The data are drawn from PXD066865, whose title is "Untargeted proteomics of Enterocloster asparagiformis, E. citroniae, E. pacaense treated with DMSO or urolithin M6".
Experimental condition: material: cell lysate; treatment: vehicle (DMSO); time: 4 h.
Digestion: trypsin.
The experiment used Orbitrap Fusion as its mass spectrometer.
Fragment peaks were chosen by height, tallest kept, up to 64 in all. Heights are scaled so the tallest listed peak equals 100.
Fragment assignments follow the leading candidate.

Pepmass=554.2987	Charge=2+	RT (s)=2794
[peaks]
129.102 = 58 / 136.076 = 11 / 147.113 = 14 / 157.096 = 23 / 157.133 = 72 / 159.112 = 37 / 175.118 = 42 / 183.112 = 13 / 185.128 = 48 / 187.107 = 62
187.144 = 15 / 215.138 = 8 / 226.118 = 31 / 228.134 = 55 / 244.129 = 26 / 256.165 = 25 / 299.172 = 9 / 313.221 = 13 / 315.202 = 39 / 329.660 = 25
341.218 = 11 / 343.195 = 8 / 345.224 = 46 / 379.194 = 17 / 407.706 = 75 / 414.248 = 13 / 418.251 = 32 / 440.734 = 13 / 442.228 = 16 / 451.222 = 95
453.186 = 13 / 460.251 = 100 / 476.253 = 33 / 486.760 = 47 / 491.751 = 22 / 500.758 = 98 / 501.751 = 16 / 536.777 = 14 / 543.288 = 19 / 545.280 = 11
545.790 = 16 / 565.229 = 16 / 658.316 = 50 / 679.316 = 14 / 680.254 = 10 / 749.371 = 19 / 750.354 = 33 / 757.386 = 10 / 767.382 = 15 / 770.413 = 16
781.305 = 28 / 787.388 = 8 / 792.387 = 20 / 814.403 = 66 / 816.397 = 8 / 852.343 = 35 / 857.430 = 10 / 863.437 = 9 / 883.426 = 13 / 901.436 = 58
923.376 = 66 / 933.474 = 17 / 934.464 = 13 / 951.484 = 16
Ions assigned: y1 175.118; y3 418.251; y6 767.382; y7^2+ 440.734; y8^2+ 476.253; b2 157.096; b3 228.134; b4 341.218; b9 933.474; y5-17 679.316; y6-18 749.371; y6-17 750.354; y7-17 863.437; y8-17 934.464; a2 129.102; a4 313.221; precursor-17^2+ 545.790; AIA internal 256.165; Imm-Y 136.076
Peptide call: GVAIAYDSRR
Probability: 0.99
Matched intensity: 24%; Cleavages seen: 5 of 9; From protein: Phosphoglucomutase (CLOSTASPAR_06745, C0DBT8); Protein positions: 30-39; Taxon: [Clostridium] asparagiforme